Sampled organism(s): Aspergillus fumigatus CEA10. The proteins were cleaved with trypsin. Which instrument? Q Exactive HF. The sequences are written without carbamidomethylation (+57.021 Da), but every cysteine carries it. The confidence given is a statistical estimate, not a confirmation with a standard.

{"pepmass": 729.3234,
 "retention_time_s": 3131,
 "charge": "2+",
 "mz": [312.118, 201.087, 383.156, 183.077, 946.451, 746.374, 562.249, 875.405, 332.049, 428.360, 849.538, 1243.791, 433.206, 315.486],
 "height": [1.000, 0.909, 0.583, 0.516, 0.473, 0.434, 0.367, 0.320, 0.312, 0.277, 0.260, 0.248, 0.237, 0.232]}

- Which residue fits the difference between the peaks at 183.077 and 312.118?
  That is a gap of 129.041, so it matches glutamate (E) (residue mass 129.043).

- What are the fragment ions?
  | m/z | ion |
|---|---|
| 312.118 | b3 |
| 201.087 | internal AE |
| 383.156 | b4 |
| 183.077 | b2 |
| 946.451 | y8 |
| 746.374 | y6 |
| 562.249 | y4 |
| 875.405 | y7 |
| 433.206 | y3 |

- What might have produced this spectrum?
  (pyro)-QAEAEAEALEEER (99%)

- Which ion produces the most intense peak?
  The ion b3 accounts for m/z 312.118: the first 3 residues (QAE), charge 1+.

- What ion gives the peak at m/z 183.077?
  That's b2 at m/z 183.077, in other words the first 2 residues (QA), charge 1+.